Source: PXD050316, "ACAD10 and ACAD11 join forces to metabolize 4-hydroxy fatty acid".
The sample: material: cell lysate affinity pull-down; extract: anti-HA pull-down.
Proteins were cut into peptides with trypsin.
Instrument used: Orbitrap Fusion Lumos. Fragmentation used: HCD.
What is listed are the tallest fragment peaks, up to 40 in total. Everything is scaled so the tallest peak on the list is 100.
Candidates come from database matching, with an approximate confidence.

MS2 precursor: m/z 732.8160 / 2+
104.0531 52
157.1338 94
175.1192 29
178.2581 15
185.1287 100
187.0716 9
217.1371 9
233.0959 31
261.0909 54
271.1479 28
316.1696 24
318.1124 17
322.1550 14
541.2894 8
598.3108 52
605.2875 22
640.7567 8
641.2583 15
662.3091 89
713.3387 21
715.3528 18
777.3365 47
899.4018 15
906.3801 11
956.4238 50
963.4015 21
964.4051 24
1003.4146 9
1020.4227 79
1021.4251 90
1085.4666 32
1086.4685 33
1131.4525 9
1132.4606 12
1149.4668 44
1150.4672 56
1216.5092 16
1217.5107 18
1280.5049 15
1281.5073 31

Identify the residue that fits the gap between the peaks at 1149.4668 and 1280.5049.
Difference 131.0381, in line with methionine (M) (residue mass 131.0405).

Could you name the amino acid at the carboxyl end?
Arginine [R].

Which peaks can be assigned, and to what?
[(175.1192, "y1"), (322.1550, "y2"), (605.2875, "y4"), (662.3091, "y5"), (777.3365, "y6"), (906.3801, "y7"), (963.4015, "y8"), (1020.4227, "y9"), (1149.4668, "y10"), (1280.5049, "y11"), (640.7567, "y11^2"), (185.1287, "b2"), (316.1696, "b3"), (541.2894, "y4-CH4SO"), (598.3108, "y5-CH4SO"), (713.3387, "y6-CH4SO"), (899.4018, "y8-CH4SO"), (956.4238, "y9-CH4SO"), (1085.4666, "y10-CH4SO"), (1131.4525, "y10-H2O"), (1216.5092, "y11-CH4SO"), (157.1338, "a2"), (187.0716, "EG internal"), (233.0959, "ME-CO internal"), (261.0909, "ME internal"), (318.1124, "MEG internal"), (104.0531, "Imm-M"), (964.4051, "y8+i"), (1021.4251, "y9+i"), (1086.4685, "y10-CH4SO+i"), (1132.4606, "y10-H2O+i"), (1150.4672, "y10+i"), (1217.5107, "y11-CH4SO+i")]

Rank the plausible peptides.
{"ALMEGGEN[Deamidated]GPWM[Oxidation]R": 0.90}

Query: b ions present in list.
b2 and b3.

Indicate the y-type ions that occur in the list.
y1, y2, y4, y5, y6, y7, y8, y9, y10 and y11.